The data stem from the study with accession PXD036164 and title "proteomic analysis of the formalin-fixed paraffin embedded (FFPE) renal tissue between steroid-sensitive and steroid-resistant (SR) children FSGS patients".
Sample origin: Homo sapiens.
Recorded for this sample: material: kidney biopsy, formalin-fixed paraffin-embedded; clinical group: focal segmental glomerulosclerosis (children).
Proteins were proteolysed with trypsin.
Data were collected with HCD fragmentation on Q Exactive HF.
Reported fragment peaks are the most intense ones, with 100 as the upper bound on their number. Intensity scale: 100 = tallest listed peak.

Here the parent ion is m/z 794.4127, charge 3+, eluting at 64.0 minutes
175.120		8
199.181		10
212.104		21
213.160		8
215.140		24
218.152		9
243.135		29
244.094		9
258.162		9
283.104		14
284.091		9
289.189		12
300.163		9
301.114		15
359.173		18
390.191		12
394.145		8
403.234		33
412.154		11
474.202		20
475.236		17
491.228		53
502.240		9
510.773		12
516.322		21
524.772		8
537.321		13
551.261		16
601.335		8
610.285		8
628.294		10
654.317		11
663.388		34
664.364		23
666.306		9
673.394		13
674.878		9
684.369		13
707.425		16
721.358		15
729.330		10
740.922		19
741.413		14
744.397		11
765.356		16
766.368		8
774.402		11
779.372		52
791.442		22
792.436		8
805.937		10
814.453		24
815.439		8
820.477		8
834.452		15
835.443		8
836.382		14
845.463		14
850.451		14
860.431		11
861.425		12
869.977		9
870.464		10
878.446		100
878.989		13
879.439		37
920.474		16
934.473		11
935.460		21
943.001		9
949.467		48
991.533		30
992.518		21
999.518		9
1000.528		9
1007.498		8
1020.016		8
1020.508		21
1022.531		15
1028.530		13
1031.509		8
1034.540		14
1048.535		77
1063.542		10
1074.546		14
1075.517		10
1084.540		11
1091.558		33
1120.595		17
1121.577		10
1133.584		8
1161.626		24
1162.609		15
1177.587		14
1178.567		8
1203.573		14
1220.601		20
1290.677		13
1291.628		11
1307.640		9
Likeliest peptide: RLGEHNIEVLEGNEQFINAAK
Estimated confidence: 0.90
Theoretical neutral mass: 2380.2135 Da
Precursor mass error: +1.2 ppm
Explained intensity: 28%
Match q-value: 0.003
Observed mass: 2380.216 Da
Stretches of unproven order: R1-E8, A20-K21
Interpreted peaks: [(1048.535, "b9"), (949.467, "b8"), (663.388, "y6"), (1091.558, "y10"), (403.234, "y4"), (1161.626, "b10"), (791.442, "y7"), (516.322, "y5"), (1220.601, "y11"), (920.474, "y8"), (301.114, "int(EGN)"), (1074.546, "y10-NH3"), (1034.540, "y9"), (1203.573, "y11-NH3"), (283.104, "int(EGN-H2O)"), (1290.677, "b11"), (289.189, "y3"), (774.402, "y7-NH3"), (218.152, "y2"), (1031.509, "b9-NH3"), (524.772, "b9^2+")]